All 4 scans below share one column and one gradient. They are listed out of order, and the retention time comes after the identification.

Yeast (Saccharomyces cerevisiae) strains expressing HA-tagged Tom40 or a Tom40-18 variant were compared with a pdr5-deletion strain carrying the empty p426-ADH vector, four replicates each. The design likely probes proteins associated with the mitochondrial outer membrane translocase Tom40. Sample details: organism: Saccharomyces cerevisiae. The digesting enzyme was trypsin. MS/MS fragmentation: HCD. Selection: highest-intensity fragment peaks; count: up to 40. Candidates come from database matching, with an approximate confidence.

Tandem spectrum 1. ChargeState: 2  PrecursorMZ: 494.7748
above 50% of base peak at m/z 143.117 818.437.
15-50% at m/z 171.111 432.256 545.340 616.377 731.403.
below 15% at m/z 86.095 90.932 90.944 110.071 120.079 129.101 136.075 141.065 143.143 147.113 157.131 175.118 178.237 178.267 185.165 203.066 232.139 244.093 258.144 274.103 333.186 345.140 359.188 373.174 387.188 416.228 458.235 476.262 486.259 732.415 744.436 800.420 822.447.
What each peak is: y1 (175.118), y2 (232.139), y3 (333.186), y4 (432.256), y5 (545.340), y6 (616.377), y7 (731.403), y8 (818.437), b2 (171.111), b3 (258.144), b4 (373.174), y8-18 (800.420), a2 (143.117), parent-17^2 (486.259), int SD (203.066), int SDA (274.103), int SDAL (387.188), imm. L/I (86.095)
Peptide candidates:
* AVSDALVTGR: 99%
Eluted at 64.1 min

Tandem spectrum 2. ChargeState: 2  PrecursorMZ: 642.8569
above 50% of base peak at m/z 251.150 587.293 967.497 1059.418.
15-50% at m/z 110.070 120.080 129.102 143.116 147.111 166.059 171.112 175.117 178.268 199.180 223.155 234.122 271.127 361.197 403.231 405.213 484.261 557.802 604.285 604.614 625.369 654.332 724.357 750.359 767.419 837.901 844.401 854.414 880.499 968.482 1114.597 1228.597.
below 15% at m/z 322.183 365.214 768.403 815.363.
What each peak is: y1 (147.111), y4 (403.231), y6 (654.332), y7 (767.419), y8 (880.499), y9^2 (484.261), y10 (1114.597), y10^2 (557.802), b2 (171.112), b4 (405.213), y1-18 (129.102), a2 (143.116), imm. H (110.070), imm. F (120.080)
Peptide candidates:
* AVFSLLNHAANK: 99%
Eluted at 78.1 min

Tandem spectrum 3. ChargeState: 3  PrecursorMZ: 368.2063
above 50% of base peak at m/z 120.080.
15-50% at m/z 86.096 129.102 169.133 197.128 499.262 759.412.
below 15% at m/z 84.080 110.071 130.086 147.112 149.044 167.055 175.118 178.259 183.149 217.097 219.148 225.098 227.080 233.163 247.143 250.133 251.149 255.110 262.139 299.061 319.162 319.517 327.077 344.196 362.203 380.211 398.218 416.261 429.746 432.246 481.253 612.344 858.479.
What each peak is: y1 (147.112), y3 (362.203), y4 (499.262), y4^2 (250.133), y5 (612.344), y6 (759.412), y6^2 (380.211), y7 (858.479), y7^2 (429.746), b3 (344.196), y1-18 (129.102), y1-17 (130.086), y4-18 (481.253), int PV-28 (169.133), int PV (197.128), int VF-28 (219.148), int HS (225.098), int VF (247.143), int IH (251.149), int FIH (398.218), imm. K-17 (84.080), imm. L/I (86.096), imm. H (110.071), imm. F (120.080)
Peptide candidates:
* FPVFIHSQK: 99%
Eluted at 74.3 min

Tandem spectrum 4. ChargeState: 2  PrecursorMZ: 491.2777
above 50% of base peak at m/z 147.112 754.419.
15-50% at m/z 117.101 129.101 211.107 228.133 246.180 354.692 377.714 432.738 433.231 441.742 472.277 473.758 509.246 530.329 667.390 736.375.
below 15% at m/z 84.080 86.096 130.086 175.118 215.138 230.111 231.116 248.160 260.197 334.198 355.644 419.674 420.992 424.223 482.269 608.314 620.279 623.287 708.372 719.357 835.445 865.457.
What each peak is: y1 (147.112), y2 (246.180), y5 (530.329), y6 (667.390), y6^2 (334.198), y7 (754.419), y7^2 (377.714), y8^2 (441.742), b2 (228.133), b5 (509.246), b6 (623.287), b7 (736.375), b8 (835.445), y1-18 (129.101), y1-17 (130.086), y8-17 (865.457), y8-18^2 (432.738), y8-17^2 (433.231), b2-17 (211.107), a7 (708.372), parent-18^2 (482.269), imm. K-17 (84.080), imm. L/I (86.096)
Peptide candidates:
* VQSHGNIVK: 99%
Eluted at 36.1 min